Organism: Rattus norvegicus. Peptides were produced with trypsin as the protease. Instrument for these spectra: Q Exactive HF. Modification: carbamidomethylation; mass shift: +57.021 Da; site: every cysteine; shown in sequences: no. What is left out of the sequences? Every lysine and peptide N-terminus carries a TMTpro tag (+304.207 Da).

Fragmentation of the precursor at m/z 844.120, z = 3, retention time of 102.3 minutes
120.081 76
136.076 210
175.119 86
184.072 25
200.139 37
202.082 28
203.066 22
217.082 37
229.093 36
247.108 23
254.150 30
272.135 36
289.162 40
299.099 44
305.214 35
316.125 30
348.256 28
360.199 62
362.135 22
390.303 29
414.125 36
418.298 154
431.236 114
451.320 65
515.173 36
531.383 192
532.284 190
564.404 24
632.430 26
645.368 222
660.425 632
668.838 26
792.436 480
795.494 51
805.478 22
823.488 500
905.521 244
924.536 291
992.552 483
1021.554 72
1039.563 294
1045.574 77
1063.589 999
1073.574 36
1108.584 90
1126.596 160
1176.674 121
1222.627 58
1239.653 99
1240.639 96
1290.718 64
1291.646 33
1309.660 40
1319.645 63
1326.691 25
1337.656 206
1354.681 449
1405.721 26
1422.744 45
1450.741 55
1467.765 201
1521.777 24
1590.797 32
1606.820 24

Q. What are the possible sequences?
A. LLEYTDSNNIASLFLTAANR (near certain, 99%)

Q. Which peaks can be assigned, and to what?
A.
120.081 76 imm F
136.076 210 imm Y
175.119 86 y(1)
184.072 25 internal SN-H2O
200.139 37 unassigned
202.082 28 internal SN
203.066 22 internal DS
217.082 37 internal TD
229.093 36 internal NN
247.108 23 unassigned
254.150 30 unassigned
272.135 36 y(2)-NH3
289.162 40 y(2)
299.099 44 unassigned
305.214 35 cleaved tag
316.125 30 internal SNN
348.256 28 unassigned
360.199 62 y(3)
362.135 22 unassigned
390.303 29 a(1)
414.125 36 unassigned
418.298 154 b(1)
431.236 114 y(4)
451.320 65 unassigned
515.173 36 unassigned
531.383 192 b(2)
532.284 190 y(5)
564.404 24 unassigned
632.430 26 a(3)
645.368 222 y(6)
660.425 632 b(3)
668.838 26 unassigned
792.436 480 y(7)
795.494 51 a(4)
805.478 22 b(4)-H2O
823.488 500 b(4)
905.521 244 y(8)
924.536 291 b(5)
992.552 483 y(9)
1021.554 72 b(6)-H2O
1039.563 294 b(6)
1045.574 77 y(10)-H2O
1063.589 999 y(10)
1073.574 36 unassigned
1108.584 90 b(7)-H2O
1126.596 160 b(7)
1176.674 121 y(11)
1222.627 58 b(8)-H2O
1239.653 99 unassigned
1240.639 96 b(8)
1290.718 64 y(12)
1291.646 33 unassigned
1309.660 40 unassigned
1319.645 63 unassigned
1326.691 25 a(9)
1337.656 206 b(9)-NH3
1354.681 449 b(9)
1405.721 26 unassigned
1422.744 45 unassigned
1450.741 55 b(10)-NH3
1467.765 201 b(10)
1521.777 24 b(11)-NH3
1590.797 32 unassigned
1606.820 24 y(15)

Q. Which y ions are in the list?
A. y1, y2, y3, y4, y5, y6, y7, y8, y9, y10, y11, y12 and y15.

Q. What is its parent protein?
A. ATP-binding cassette sub-family C member 8 (Abcc8, Q09429), residues 1227 to 1246.

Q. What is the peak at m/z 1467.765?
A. The annotation at m/z 1467.765 is b(10), which stands for the first 10 residues (LLEYTDSNNI), charge 1+.